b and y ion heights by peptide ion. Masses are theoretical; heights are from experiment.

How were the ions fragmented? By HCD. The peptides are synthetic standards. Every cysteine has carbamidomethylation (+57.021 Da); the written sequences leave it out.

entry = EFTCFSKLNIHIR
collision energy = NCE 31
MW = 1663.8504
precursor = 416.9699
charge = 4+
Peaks
- moz: 175.119; abundance: 27; label: y1
- moz: 213.135; abundance: 20; label: y3++
- moz: 269.677; abundance: 8; label: y4++
- moz: 277.118; abundance: 2; label: b2
- moz: 288.203; abundance: 37; label: y2
- moz: 298.527; abundance: 2; label: y7+++
- moz: 326.698; abundance: 8; label: y5++
- moz: 327.538; abundance: 9; label: y8+++
- moz: 376.561; abundance: 27; label: y9+++
- moz: 383.240; abundance: 19; label: y6++
- moz: 425.262; abundance: 79; label: y3
- moz: 429.905; abundance: 65; label: y10+++
- moz: 447.288; abundance: 42; label: y7++
- moz: 463.587; abundance: 23; label: y11+++
- moz: 490.804; abundance: 88; label: y8++
- moz: 538.346; abundance: 29; label: y4
- moz: 564.338; abundance: 100; label: y9++
- moz: 644.353; abundance: 44; label: y10++
- moz: 652.389; abundance: 59; label: y5
- moz: 694.877; abundance: 5; label: y11++
- moz: 765.473; abundance: 61; label: y6
- moz: 893.568; abundance: 9; label: y7
- moz: 980.600; abundance: 10; label: y8
- moz: 1127.668; abundance: 2; label: y9
END

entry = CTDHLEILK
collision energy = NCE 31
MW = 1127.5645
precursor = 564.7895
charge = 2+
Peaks
- moz: 147.113; abundance: 88; label: y1
- moz: 260.197; abundance: 44; label: y2
- moz: 262.086; abundance: 12; label: b2
- moz: 373.281; abundance: 15; label: y3
- moz: 376.737; abundance: 8; label: y6++
- moz: 377.113; abundance: 8; label: b3
- moz: 378.653; abundance: 18; label: b6++
- moz: 434.250; abundance: 9; label: y7++
- moz: 435.195; abundance: 5; label: b7++
- moz: 484.774; abundance: 18; label: y8++
- moz: 502.324; abundance: 13; label: y4
- moz: 514.171; abundance: 19; label: b4
- moz: 615.408; abundance: 23; label: y5
- moz: 627.255; abundance: 24; label: b5
- moz: 752.466; abundance: 25; label: y6
- moz: 756.298; abundance: 90; label: b6
- moz: 867.493; abundance: 36; label: y7
- moz: 869.382; abundance: 100; label: b7
- moz: 968.541; abundance: 10; label: y8
- moz: 982.466; abundance: 35; label: b8
END

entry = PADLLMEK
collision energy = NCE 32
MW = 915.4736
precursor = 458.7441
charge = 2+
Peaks
- moz: 147.113; abundance: 80; label: y1
- moz: 169.097; abundance: 46; label: b2
- moz: 276.155; abundance: 39; label: y2
- moz: 284.124; abundance: 74; label: b3
- moz: 397.208; abundance: 37; label: b4
- moz: 407.196; abundance: 59; label: y3
- moz: 510.292; abundance: 28; label: b5
- moz: 520.280; abundance: 30; label: y4
- moz: 633.364; abundance: 32; label: y5
- moz: 641.333; abundance: 5; label: b6
- moz: 748.391; abundance: 65; label: y6
- moz: 819.428; abundance: 100; label: y7
END

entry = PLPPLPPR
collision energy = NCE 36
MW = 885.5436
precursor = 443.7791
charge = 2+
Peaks
- moz: 175.119; abundance: 10; label: y1
- moz: 211.144; abundance: 27; label: b2
- moz: 272.172; abundance: 4; label: y2
- moz: 290.184; abundance: 28; label: y5++
- moz: 308.197; abundance: 7; label: b3
- moz: 338.711; abundance: 39; label: y6++
- moz: 369.224; abundance: 66; label: y3
- moz: 405.250; abundance: 4; label: b4
- moz: 482.309; abundance: 17; label: y4
- moz: 579.361; abundance: 100; label: y5
- moz: 676.414; abundance: 50; label: y6
- moz: 789.498; abundance: 2; label: y7
END

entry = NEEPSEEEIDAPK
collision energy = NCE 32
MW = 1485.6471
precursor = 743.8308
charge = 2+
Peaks
- moz: 147.113; abundance: 5; label: y1
- moz: 244.093; abundance: 71; label: b2
- moz: 244.166; abundance: 16; label: y2
- moz: 315.203; abundance: 12; label: y3
- moz: 373.135; abundance: 42; label: b3
- moz: 430.230; abundance: 11; label: y4
- moz: 543.314; abundance: 8; label: y5
- moz: 557.767; abundance: 27; label: y10++
- moz: 622.288; abundance: 2; label: y11++
- moz: 672.356; abundance: 10; label: y6
- moz: 801.399; abundance: 11; label: y7
- moz: 930.441; abundance: 6; label: y8
- moz: 1017.474; abundance: 13; label: y9
- moz: 1114.526; abundance: 100; label: y10
- moz: 1243.569; abundance: 21; label: y11
END

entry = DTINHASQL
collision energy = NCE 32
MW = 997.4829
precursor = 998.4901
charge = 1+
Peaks
- moz: 217.082; abundance: 5; label: b2
- moz: 330.166; abundance: 6; label: b3
- moz: 347.193; abundance: 3; label: y3
- moz: 444.209; abundance: 11; label: b4
- moz: 555.289; abundance: 36; label: y5
- moz: 581.268; abundance: 85; label: b5
- moz: 652.305; abundance: 100; label: b6
- moz: 669.331; abundance: 22; label: y6
- moz: 739.337; abundance: 35; label: b7
- moz: 867.396; abundance: 23; label: b8
- moz: 883.463; abundance: 3; label: y8
END

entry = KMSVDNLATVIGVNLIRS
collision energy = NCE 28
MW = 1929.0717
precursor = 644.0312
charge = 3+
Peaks
- moz: 106.050; abundance: 7; label: y1
- moz: 262.151; abundance: 10; label: y2
- moz: 351.219; abundance: 2; label: y6++
- moz: 375.235; abundance: 14; label: y3
- moz: 394.702; abundance: 5; label: b7++
- moz: 430.221; abundance: 3; label: b8++
- moz: 436.272; abundance: 15; label: y8++
- moz: 480.745; abundance: 13; label: b9++
- moz: 488.319; abundance: 8; label: y4
- moz: 530.279; abundance: 8; label: b10++
- moz: 586.821; abundance: 6; label: b11++
- moz: 602.362; abundance: 31; label: y5
- moz: 615.332; abundance: 14; label: b12++
- moz: 664.866; abundance: 3; label: b13++
- moz: 675.313; abundance: 6; label: b6
- moz: 701.430; abundance: 19; label: y6
- moz: 758.452; abundance: 100; label: y7
- moz: 778.429; abundance: 6; label: b15++
- moz: 788.397; abundance: 11; label: b7
- moz: 859.434; abundance: 13; label: b8
- moz: 871.536; abundance: 45; label: y8
- moz: 901.496; abundance: 2; label: y17++
- moz: 960.482; abundance: 21; label: b9
- moz: 970.604; abundance: 5; label: y9
- moz: 1059.550; abundance: 36; label: b10
- moz: 1071.652; abundance: 8; label: y10
- moz: 1172.634; abundance: 3; label: b11
- moz: 1229.656; abundance: 4; label: b12
END

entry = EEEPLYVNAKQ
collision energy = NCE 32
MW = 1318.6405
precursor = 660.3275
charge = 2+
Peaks
- moz: 259.092; abundance: 73; label: b2
- moz: 388.135; abundance: 20; label: b3
- moz: 466.764; abundance: 60; label: y8++
- moz: 485.188; abundance: 4; label: b4
- moz: 598.272; abundance: 10; label: b5
- moz: 722.383; abundance: 57; label: y6
- moz: 835.467; abundance: 22; label: y7
- moz: 932.520; abundance: 100; label: y8
- moz: 1061.563; abundance: 9; label: y9
END

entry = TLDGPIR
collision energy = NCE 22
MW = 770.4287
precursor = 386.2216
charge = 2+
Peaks
- moz: 175.119; abundance: 2; label: y1
- moz: 215.139; abundance: 23; label: b2
- moz: 330.166; abundance: 4; label: b3
- moz: 335.698; abundance: 3; label: y6++
- moz: 385.256; abundance: 3; label: y3
- moz: 442.277; abundance: 27; label: y4
- moz: 557.304; abundance: 100; label: y5
- moz: 670.388; abundance: 4; label: y6
END

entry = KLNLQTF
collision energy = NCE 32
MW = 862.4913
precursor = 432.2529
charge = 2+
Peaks
- moz: 166.086; abundance: 100; label: y1
- moz: 242.186; abundance: 7; label: b2
- moz: 267.134; abundance: 47; label: y2
- moz: 356.229; abundance: 17; label: b3
- moz: 469.313; abundance: 31; label: b4
- moz: 597.372; abundance: 16; label: b5
- moz: 698.420; abundance: 8; label: b6
END